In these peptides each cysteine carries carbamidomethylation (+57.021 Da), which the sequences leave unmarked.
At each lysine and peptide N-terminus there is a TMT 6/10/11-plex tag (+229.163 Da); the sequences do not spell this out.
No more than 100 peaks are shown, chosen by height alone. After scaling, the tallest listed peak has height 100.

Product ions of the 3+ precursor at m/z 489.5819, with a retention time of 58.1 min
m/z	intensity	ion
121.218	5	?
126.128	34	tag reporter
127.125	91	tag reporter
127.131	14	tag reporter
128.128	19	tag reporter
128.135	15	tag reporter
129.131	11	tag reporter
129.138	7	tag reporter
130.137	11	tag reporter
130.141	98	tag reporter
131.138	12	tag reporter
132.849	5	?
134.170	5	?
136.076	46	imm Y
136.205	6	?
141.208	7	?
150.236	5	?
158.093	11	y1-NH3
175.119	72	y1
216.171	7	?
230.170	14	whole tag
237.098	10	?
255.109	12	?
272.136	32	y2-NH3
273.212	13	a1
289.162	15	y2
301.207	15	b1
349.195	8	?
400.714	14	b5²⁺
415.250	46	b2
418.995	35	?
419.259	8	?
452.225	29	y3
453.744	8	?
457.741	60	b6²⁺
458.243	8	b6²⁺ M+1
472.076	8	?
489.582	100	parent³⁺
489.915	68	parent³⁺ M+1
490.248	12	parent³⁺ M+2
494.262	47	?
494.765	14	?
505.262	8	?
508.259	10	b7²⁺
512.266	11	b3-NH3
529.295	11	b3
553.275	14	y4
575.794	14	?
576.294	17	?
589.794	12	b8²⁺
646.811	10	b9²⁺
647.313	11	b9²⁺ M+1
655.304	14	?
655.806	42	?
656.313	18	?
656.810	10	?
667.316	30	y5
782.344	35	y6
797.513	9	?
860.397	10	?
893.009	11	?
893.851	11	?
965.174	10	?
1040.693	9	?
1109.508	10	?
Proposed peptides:
- ANNRDNTYNR, probability 99%
Chemical formula: C56[13C]4H96N21[15N]O21
Calculated mass: 1465.7225 Da
Intensity explained: 72%
Bond coverage: 9 of 9
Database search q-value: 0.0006
Observed mass: 1465.724 Da
Cleavage: one end was not made by the enzyme

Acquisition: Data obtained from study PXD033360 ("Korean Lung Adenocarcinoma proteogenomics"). Origin (species): Homo sapiens. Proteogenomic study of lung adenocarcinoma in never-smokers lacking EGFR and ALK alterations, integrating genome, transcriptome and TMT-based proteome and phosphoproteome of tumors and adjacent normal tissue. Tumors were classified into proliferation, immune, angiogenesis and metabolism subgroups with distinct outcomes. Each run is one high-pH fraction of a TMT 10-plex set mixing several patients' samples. Sample details: material: lung tissue; clinical group: never-smoker lung adenocarcinoma without EGFR or ALK alteration; extract: tryptic peptides, high-pH reversed-phase fraction, global proteome; fraction: 15. The digesting enzyme was trypsin. The peptide ions were fragmented by HCD; the mass spectrometer was Q Exactive.